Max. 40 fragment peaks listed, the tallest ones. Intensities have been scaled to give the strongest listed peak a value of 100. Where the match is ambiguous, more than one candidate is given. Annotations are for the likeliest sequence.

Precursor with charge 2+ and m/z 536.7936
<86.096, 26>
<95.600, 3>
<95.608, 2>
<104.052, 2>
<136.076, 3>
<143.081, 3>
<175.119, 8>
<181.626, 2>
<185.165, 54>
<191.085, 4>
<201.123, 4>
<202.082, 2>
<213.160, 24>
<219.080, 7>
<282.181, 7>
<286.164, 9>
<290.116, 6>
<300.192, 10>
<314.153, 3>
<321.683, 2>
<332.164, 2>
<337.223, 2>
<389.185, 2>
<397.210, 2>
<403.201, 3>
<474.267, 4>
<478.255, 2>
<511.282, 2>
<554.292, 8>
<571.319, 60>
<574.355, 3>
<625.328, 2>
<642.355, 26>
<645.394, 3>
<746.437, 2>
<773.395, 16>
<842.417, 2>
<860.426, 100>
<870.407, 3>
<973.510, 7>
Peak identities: {"y1 +R": 175.119, "y4 +GLE": 474.267, "y5 +P": 571.319, "y5^2": 286.164, "y6 +A": 642.355, "y6^2": 321.683, "y7 +M": 773.395, "y8 +S": 860.426, "y9 +L": 973.510, "b2 +VL": 213.160, "b3 +S": 300.192, "y5-17": 554.292, "y6-17": 625.328, "y8-18": 842.417, "y9-18^2": 478.255, "b3-18": 282.181, "a2": 185.165, "int SM-28": 191.085, "int LS": 201.123, "int SM": 219.080, "int SMA": 290.116, "int LSM-18": 314.153, "int LSM": 332.164, "int PGLE": 397.210, "int LSMA": 403.201, "L/I immonium": 86.096, "M immonium": 104.052}
Top candidate: VLSMAPGLER (99%)
Modified residues: none
Matched intensity: 93%
Bonds covered: 7 of 9
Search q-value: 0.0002
Precursor neutral mass: 1071.573 Da
Order taken from the database: G7-E9

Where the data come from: Sample from Arabidopsis thaliana. The sample: genotype: DCS3 overexpression (HA tag); treatment: immunoprecipitation bait DCS3 (HA tag). Peptides were produced with trypsin as the protease. Instrument used: Orbitrap Fusion. Fragmentation used: HCD.